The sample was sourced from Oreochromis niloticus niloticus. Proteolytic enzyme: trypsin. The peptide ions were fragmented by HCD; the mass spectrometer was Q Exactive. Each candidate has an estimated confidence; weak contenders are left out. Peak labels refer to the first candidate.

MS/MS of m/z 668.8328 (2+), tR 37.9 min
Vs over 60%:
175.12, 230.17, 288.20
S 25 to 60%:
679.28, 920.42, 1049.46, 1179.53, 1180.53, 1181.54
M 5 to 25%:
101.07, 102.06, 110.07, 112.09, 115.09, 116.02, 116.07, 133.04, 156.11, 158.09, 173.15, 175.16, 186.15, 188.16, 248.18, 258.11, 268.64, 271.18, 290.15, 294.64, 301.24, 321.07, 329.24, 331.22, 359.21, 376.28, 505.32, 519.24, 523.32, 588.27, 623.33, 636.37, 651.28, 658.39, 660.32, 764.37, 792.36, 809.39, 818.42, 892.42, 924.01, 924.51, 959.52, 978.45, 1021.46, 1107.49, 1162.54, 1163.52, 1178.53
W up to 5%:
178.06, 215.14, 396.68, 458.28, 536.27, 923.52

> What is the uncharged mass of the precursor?
1335.651 Da. Working: subtract the proton mass 1.00728 from the m/z, then multiply by 2.

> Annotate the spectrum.
175.12 -> y1 | 288.20 -> y2 | 658.39 -> y5 | 818.42 -> y6 | 978.45 -> y7 | 359.21 -> b1 | 519.24 -> b2 | 679.28 -> b3 | 792.36 -> b4 | 920.42 -> b5 | 1049.46 -> b6 | 1162.54 -> b7 | 158.09 -> y1-NH3 | 271.18 -> y2-NH3 | 331.22 -> a1 | 651.28 -> a3 | 764.37 -> a4 | 892.42 -> a5 | 1021.46 -> a6 | 660.32 -> parent-NH3²⁺ | 258.11 -> int(QE) | 321.07 -> int(C[Carbamidomethyl]C[Carbamidomethyl]) | 101.07 -> immonium Q | 102.06 -> immonium E | 112.09 -> immonium R-NH3 | 133.04 -> immonium C(cam) | 230.17 -> intact tag

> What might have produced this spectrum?
- [TMT6plex]-EC[Carbamidomethyl]C[Carbamidomethyl]LQEIR 99%